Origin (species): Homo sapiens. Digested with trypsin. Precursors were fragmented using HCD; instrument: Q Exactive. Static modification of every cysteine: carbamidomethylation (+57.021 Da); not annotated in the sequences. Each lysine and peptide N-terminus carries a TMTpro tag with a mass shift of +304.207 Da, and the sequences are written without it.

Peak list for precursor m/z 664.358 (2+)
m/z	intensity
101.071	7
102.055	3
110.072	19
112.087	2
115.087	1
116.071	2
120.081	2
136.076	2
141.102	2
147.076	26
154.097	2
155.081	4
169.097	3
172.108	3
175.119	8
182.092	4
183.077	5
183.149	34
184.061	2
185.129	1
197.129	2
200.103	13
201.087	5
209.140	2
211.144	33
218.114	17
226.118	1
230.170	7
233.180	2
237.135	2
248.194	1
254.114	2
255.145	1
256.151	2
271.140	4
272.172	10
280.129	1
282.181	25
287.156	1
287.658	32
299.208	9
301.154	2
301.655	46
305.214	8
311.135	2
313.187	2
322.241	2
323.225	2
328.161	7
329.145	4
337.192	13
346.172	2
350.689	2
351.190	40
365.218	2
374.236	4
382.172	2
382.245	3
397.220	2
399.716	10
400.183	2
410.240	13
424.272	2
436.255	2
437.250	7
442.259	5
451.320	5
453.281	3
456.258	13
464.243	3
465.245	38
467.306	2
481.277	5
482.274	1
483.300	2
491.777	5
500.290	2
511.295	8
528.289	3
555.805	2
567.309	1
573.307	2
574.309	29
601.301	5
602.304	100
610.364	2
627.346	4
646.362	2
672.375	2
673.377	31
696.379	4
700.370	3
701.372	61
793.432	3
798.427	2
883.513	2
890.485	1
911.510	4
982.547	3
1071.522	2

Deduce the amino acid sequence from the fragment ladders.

From precursor m/z 664.358 and charge 2+, the neutral mass comes to 1326.701 Da.

Reading the y ions from the C-terminus, with water plus a proton (19.018) as the start:
y1 147.076: +128.058 = Q
y2 218.114: +71.038 = A
y3 346.172: +128.058 = Q
y? 627.346: +281.174 = a gap, not read here
Between the last y ion and the whole peptide (MH+): 700.36 = a gap, not read here

We read the b series from the N-terminus, starting from a proton (1.007):
b1 465.245: +464.238 = C(+57.02) with the terminal +304.21
b2 602.304: +137.059 = H
b3 701.372: +99.068 = V
b4 798.427: +97.055 = P
b5 911.510: +113.083 = L/I
b6 982.547: +71.037 = A
MH+ minus water minus the last b ion: 327.15 = a gap, not read here

The peptide comes out as CHVPLAQAQ, calculated mass 1326.704 Da. Note that the steps do not separate L from I.

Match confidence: very strong, 99%
Annotation: 147.076 = y1 +Q, 218.114 = y2 +A, 346.172 = y3 +Q, 627.346 = y6 +PLA, 465.245 = b1 +C, 602.304 = b2 +H, 701.372 = b3 +V, 798.427 = b4 +P, 399.716 = b4^2+, 911.510 = b5 +L, 456.258 = b5^2+, 982.547 = b6 +A, 491.777 = b6^2+, 555.805 = b7^2+ +Q, 200.103 = y2-H2O, 201.087 = y2-NH3, 328.161 = y3-H2O, 329.145 = y3-NH3, 400.183 = y4-NH3, 437.250 = a1, 574.309 = a2, 673.377 = a3, 883.513 = a5, 183.149 = PL-CO internal, 185.129 = LA internal, 197.129 = VP internal, 209.140 = HV-CO internal, 211.144 = PL internal, 237.135 = HV internal, 271.140 = AQA internal, 282.181 = PLA internal, 313.187 = LAQ internal, 410.240 = PLAQ internal, 481.277 = PLAQA internal, 101.071 = immonium Q, 110.072 = immonium H, 305.214 = intact tag